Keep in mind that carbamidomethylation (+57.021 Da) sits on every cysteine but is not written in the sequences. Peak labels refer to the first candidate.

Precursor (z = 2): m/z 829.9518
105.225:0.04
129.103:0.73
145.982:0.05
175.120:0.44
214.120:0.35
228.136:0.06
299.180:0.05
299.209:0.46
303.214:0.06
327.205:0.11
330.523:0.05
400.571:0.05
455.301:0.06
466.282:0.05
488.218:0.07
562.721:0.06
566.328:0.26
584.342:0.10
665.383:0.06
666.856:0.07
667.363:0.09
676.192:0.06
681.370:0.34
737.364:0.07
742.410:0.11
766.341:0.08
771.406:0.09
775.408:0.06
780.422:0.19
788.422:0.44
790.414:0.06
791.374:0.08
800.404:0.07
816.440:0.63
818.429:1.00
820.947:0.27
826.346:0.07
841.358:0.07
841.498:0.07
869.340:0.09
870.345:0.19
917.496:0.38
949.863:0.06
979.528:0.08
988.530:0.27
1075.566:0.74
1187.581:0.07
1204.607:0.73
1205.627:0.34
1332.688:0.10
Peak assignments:
175.120: y1 +R
303.214: y2 +K
466.282: y3 +Y
681.370: y5 +SQ
818.429: y6 +H
917.496: y7 +V
988.530: y8 +A
1075.566: y9 +S
1204.607: y10 +E
666.856: y11(2+) +K
780.422: y14(2+) +GGL
214.120: b3 +VGG
327.205: b4 +L
455.301: b5 +K
584.342: b6 +E
742.410: b8 +SA
1187.581: y10-NH3
771.406: y14-H2O(2+)
566.328: b6-H2O
129.103: a2
299.209: a4
820.947: p-H2O(2+)
228.136: GGL internal
667.363: y11(2+) iso1
Best hit: VGGLKESAVHSQYKR, firm
Error: -0.6 ppm
Bond coverage: 12 of 14
Protein match: Ribonucleases P/MRP protein subunit POP1 (POP1, Q99575)
Location: 641-655
Measured neutral mass: 1657.889 Da
Order taken from the database: S11-Q12

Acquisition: Sample from Homo sapiens. Sample details: material: cell line; strain: PEO1. enzyme=trypsin. Tandem mass spectra were obtained by HCD.